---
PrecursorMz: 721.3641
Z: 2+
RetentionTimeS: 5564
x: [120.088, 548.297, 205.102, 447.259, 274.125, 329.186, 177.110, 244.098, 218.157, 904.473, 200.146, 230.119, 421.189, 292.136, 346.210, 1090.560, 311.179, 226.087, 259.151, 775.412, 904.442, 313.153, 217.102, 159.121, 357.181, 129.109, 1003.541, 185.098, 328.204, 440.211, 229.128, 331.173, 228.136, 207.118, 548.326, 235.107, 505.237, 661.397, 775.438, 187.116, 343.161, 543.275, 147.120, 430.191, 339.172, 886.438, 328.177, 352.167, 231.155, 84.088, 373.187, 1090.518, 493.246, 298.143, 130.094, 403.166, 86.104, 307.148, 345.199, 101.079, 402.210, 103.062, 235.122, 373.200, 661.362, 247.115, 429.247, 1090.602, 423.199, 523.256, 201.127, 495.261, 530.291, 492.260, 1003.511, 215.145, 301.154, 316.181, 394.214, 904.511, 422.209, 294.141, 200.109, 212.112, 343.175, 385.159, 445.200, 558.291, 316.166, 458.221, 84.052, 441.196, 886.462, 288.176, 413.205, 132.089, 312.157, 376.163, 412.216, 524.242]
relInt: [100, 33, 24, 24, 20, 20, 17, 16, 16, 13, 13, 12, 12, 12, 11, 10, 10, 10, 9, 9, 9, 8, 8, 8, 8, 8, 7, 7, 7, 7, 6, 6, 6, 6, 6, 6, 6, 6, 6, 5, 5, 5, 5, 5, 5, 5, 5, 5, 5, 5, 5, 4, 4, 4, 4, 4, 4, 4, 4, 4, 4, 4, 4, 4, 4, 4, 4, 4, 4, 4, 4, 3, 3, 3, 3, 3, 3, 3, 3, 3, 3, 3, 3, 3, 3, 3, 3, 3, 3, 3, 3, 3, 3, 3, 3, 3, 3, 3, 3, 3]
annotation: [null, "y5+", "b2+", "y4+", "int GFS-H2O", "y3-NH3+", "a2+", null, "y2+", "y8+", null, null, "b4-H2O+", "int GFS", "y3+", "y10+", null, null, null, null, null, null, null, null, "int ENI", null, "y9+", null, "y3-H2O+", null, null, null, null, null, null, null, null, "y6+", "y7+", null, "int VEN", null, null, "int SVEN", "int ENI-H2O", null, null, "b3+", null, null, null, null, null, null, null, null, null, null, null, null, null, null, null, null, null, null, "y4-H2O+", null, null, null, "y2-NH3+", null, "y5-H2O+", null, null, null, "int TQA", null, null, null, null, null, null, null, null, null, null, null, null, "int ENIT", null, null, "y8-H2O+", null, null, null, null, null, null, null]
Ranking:
* FGFSVENITTQAK | almost certain, 99%
Monoisotopic mass: 1440.7249 Da | Matched intensity: 38% | Bonds covered: 10 of 12 | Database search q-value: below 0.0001

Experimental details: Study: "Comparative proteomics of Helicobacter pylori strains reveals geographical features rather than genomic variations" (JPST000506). Experimental condition: organism: Helicobacter pylori. The digesting enzyme was trypsin.